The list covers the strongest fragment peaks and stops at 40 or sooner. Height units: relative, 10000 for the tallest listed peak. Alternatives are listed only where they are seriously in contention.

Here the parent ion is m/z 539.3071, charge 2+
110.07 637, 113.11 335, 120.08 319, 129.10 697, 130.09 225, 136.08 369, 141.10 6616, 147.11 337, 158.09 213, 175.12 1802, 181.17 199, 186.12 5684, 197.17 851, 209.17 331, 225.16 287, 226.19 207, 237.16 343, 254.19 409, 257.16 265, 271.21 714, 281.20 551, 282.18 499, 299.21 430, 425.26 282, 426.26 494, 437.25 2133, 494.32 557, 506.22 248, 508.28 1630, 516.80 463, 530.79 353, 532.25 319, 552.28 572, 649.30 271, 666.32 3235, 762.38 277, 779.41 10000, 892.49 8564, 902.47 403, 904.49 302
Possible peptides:
  (+57.02)-KLINDYVR (confidence 0.55)
  K(+57.02)LINDYVR (confidence 0.35)
Annotated peaks, taking the likeliest candidate: 136.08 is imm. Y, 158.09 is y1-NH3, 175.12 is y1, 186.12 is b1, 257.16 is y2-NH3, 271.21 is a2, 281.20 is b2-H2O, 282.18 is b2-NH3, 299.21 is b2, 437.25 is y3, 506.22 is internal INDY, 530.79 is precursor-NH3++, 552.28 is y4, 649.30 is y5-NH3, 666.32 is y5, 762.38 is y6-NH3, 779.41 is y6, 892.49 is y7

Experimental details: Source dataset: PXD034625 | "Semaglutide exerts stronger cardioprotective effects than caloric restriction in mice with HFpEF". The sample was obtained from Mus musculus. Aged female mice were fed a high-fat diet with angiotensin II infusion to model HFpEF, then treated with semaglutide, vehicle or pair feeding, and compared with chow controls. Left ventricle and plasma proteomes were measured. Recorded for this sample: material: blood plasma. Proteins were cut into peptides with trypsin. The spectra were recorded with HCD fragmentation.